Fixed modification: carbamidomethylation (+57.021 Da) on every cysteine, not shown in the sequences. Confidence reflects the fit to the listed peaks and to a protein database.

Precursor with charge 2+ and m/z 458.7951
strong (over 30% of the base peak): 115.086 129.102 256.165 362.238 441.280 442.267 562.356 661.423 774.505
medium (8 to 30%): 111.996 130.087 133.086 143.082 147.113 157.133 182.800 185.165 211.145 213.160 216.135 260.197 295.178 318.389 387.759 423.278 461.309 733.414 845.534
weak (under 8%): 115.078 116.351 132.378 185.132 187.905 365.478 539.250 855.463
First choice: AALVTVSKK
ID confidence: very strong, 99%
Mass error: +0.4 ppm; Cleavages seen: 7 of 8; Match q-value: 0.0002; From protein: Acyl-coenzyme A oxidase (POX1, P13711); Position in protein: 425-433; Protein's organism: Saccharomyces cerevisiae; Precursor neutral mass: 915.576 Da; Order not fixed by the main ion series: S7-K8
Explained peaks: 562.36 [y5], 661.42 [y6], 129.10 [y1-H2O], 774.51 [y7], 256.17 [b3], 115.09 [a2], 362.24 [y3], 143.08 [b2], 147.11 [y1], 185.17 [int LV-CO], 216.14 [int SK], 387.76 [y7++], 461.31 [y4], 130.09 [y1-NH3], 213.16 [int LV], 423.28 [y8++], 845.53 [y8]

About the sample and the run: Sampled organism(s): Saccharomyces cerevisiae. Sample conditions: material: mitochondria. Protein cleavage by trypsin. The experiment used Orbitrap Exploris 480 as its mass spectrometer.